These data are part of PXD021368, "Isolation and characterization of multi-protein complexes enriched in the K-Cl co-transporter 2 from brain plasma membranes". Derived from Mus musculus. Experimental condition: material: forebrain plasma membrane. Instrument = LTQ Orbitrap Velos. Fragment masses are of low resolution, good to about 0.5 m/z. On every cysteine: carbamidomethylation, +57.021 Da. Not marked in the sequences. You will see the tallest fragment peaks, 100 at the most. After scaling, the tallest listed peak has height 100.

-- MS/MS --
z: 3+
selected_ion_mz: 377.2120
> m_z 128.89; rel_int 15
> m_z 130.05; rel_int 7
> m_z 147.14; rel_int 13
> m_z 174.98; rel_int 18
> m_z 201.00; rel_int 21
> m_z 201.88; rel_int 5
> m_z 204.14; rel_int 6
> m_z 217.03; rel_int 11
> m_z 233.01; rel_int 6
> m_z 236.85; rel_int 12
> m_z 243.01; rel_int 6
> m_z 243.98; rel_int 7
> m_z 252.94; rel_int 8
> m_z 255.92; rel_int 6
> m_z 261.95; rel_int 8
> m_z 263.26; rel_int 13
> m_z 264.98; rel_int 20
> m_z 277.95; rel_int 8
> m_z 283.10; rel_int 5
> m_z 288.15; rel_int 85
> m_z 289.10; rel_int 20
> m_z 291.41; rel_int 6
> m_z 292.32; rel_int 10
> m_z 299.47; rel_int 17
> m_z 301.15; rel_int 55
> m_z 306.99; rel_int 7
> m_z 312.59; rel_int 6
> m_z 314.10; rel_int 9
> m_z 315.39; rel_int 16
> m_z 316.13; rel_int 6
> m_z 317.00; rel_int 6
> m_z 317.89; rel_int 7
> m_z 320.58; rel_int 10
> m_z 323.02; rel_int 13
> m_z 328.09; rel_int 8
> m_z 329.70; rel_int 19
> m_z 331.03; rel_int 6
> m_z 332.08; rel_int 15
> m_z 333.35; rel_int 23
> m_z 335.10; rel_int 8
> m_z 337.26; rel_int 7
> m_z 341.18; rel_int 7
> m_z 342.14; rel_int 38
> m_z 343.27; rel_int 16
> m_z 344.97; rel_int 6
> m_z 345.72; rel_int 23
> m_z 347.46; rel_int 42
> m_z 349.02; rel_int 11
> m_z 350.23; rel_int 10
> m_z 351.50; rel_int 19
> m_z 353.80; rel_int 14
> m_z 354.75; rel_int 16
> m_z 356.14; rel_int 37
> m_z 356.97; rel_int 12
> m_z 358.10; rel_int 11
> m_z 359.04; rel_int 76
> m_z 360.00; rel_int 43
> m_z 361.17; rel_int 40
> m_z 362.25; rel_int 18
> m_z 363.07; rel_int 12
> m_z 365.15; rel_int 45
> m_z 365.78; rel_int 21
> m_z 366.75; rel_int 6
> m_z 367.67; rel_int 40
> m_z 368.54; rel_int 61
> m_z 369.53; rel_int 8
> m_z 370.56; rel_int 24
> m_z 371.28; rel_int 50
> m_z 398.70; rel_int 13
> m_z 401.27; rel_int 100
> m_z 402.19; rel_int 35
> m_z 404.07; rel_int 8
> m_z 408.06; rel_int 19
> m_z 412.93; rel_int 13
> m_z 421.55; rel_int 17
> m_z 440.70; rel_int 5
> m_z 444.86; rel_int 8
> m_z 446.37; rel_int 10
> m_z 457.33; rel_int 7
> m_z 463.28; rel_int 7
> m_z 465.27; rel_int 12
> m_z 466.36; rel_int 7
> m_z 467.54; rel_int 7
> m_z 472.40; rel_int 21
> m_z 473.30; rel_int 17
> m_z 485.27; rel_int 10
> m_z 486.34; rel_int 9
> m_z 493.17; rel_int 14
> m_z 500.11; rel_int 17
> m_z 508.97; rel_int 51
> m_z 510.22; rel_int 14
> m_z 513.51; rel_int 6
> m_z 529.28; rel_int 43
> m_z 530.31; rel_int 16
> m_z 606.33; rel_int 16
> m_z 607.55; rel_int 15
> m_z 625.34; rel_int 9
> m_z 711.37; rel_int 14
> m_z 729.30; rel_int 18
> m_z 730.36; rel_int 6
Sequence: QLCQQLALR, probability 90%
Formula: C47H84N16O14S | Precursor error: +6.0 ppm | Bonds covered: 7 of 8 | Order taken from the database: Q1-L2
Peaks accounted for:
- 174.98: y1
- 236.85: y4(2+)
- 288.15: y2
- 301.15: y5(2+)
- 329.70: b5(2+)
- 341.18: y3-18
- 359.04: y3
- 365.15: y6(2+)
- 371.28: precursor-18(3+)
- 444.86: y7(2+)
- 472.40: y4